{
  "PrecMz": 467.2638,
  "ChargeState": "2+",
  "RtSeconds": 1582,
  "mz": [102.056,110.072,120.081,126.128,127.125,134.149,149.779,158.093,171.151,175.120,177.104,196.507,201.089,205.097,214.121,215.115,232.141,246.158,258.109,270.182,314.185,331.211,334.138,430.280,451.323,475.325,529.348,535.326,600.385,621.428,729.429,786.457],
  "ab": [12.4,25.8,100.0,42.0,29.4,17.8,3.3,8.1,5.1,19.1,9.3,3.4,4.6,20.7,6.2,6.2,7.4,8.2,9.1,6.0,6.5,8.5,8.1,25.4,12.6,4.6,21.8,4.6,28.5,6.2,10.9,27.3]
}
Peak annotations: 102.056 immonium E | 120.081 immonium F | 158.093 y1-NH3 | 175.120 y1 | 177.104 a2 | 201.089 internal EA | 205.097 b2 | 215.115 y2-NH3 | 232.141 y2 | 258.109 internal GEA | 270.182 internal AVV | 314.185 y3-NH3 | 331.211 y3 | 334.138 b3 | 430.280 y4 | 529.348 y5 | 600.385 y6 | 729.429 y7 | 786.457 y8
Top hit: FGEAVVVGR, high
Mods: none
Chemical formula: C42H68N12O12
Calculated mass: 932.5080 Da
Matched intensity: 67%
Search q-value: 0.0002
Source protein: Voltage-dependent R-type calcium channel subunit alpha-1E (Cacna1e, Q61290)
Residues: 4-12
Organism: Mus musculus

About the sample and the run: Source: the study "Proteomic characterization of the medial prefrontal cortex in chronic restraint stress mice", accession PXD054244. Source organism: Mus musculus. For digestion, trypsin was used. Instrument for these spectra: Orbitrap Fusion Lumos.